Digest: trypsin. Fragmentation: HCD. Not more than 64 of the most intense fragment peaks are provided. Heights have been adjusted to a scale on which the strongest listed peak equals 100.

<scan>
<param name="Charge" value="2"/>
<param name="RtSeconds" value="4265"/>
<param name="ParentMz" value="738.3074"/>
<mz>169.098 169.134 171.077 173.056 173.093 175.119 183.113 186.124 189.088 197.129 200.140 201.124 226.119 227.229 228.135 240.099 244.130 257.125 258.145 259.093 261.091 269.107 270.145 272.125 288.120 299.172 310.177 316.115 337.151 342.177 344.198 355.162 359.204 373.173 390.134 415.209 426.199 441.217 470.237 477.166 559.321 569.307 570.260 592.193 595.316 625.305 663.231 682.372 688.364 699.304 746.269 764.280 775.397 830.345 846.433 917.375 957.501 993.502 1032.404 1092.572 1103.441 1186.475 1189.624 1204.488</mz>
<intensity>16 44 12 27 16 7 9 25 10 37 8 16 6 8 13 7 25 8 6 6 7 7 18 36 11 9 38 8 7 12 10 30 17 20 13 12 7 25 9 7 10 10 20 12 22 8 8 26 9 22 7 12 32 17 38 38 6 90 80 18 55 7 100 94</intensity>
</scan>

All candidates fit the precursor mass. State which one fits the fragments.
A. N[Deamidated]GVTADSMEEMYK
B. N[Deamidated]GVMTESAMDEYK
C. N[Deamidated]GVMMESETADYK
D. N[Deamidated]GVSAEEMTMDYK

Answer: A

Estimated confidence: 98%
Ion assignments:
310.18	y2
441.22	y3
570.26	y4
699.30	y5
830.35	y6
917.38	y7
1032.40	y8
1103.44	y9
1204.49	y10
173.06	b2
272.13	b3
373.17	b4
1186.48	y10-18
355.16	b4-18
426.20	b5-18
244.13	a3
173.09	internal TA
183.11	internal VT-18
201.12	internal VT
258.15	internal GVT
259.09	internal EE
261.09	internal ME
288.12	internal TAD
390.13	internal MEE
477.17	internal SMEE